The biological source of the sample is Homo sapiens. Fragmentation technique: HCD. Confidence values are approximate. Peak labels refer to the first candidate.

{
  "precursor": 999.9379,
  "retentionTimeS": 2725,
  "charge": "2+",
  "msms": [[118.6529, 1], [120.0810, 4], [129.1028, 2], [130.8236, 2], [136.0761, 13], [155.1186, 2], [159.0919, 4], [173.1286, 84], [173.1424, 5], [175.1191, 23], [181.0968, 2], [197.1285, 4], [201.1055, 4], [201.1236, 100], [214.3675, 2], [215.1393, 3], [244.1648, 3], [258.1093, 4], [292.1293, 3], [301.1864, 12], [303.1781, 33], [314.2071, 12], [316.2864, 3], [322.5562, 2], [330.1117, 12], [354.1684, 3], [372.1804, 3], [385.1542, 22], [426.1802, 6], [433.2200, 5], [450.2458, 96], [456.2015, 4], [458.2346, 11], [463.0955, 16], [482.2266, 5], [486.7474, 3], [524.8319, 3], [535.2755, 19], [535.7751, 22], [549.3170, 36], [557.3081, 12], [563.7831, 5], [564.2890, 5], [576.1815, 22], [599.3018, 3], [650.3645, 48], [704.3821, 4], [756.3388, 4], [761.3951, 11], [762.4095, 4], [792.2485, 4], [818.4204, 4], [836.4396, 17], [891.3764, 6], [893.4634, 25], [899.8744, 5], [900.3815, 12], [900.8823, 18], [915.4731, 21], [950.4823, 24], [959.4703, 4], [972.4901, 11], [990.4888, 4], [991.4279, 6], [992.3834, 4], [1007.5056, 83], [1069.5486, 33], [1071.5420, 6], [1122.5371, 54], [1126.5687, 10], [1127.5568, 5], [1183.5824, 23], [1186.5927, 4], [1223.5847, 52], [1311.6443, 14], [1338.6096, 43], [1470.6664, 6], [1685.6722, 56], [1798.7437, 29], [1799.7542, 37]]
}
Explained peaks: y1 = 175.1191 | y2 = 303.1781 | y3 = 450.2458 | y4 = 549.3170 | y5 = 650.3645 | y6 = 836.4396 | y7 = 893.4634 | y8 = 950.4823 | y9 = 1007.5056 | y10 = 1122.5371 | y11 = 1223.5847 | y12 = 1338.6096 | b8 = 992.3834 | y3-NH3 = 433.2200 | y9-NH3 = 990.4888 | parent-NH3++ = 991.4279 | TV-CO internal = 173.1286 | TV internal = 201.1236 | F immonium = 120.0810 | W immonium = 159.0919
Call: (+42.01)-VLC(+57.02)DMDTDGGGWTVFQR, 0.99
Modified residues: acetylation on the N-terminus and carbamidomethylation on C3; Formula: C85H127N23O29S2; Precursor mass error: +0.0 ppm; Measured neutral mass: 1997.861 Da